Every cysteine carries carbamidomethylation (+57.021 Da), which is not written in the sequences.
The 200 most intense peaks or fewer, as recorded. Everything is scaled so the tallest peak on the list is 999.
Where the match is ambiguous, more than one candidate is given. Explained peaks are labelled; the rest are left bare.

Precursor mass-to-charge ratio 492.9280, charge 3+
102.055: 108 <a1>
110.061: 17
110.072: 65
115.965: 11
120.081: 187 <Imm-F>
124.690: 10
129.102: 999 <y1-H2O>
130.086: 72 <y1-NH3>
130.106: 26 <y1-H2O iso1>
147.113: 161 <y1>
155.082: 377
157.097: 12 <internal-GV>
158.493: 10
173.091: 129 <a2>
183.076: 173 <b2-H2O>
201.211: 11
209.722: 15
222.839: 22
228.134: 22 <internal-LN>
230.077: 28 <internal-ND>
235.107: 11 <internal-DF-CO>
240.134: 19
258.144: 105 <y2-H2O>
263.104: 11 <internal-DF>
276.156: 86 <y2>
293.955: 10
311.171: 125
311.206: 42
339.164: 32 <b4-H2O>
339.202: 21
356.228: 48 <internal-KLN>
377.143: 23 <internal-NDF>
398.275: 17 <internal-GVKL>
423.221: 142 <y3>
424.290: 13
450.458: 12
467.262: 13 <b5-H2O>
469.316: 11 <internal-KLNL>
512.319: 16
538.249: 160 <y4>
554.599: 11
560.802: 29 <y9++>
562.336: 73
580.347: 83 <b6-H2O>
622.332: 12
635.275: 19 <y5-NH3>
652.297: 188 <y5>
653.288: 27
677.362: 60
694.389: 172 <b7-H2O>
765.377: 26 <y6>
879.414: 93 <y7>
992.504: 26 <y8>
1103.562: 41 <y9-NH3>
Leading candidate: EAGVKLNLNDFEK
Est. probability: 99%
Elemental formula: C65H105N17O22; Monoisotopic mass: 1475.7620 Da; Precursor mass error: +0.1 ppm; Bonds covered: 9 of 12; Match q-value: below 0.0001; Measured neutral mass: 1475.762 Da

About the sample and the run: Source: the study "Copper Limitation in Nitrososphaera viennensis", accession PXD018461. The specimen is from Nitrososphaera viennensis EN76. The protease here was trypsin. MS instrument: Q Exactive Plus. Processing: isotope clusters collapsed and converted to charge 1; other peaks left as measured.